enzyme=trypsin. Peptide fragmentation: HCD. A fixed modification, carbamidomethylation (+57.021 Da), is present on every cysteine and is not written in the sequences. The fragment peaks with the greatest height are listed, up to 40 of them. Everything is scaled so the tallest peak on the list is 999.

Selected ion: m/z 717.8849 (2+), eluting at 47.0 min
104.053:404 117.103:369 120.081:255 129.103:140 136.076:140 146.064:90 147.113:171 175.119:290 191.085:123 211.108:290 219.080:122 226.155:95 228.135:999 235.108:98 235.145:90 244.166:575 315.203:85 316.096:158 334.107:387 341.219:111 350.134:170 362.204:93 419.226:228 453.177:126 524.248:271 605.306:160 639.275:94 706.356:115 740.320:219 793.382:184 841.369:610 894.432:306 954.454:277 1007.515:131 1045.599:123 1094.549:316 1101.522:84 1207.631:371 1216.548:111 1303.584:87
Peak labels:
mz,ion
228.135,b(2)
1207.631,y(11)
1094.549,y(10)
894.432,y(8)
211.108,b(2)-NH3
419.226,y(4)
793.382,y(7)
147.113,y(1)
605.306,y(5)
129.103,y(1)-H2O
1007.515,y(9)
706.356,y(6)
341.219,b(3)
362.204,y(3)
First choice: VQLSLTSTWGSQK, 99%
Theoretical neutral mass: 1433.7514 Da
Mass error: +2.6 ppm
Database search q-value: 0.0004
Order taken from the database: V1-Q2, S11-Q12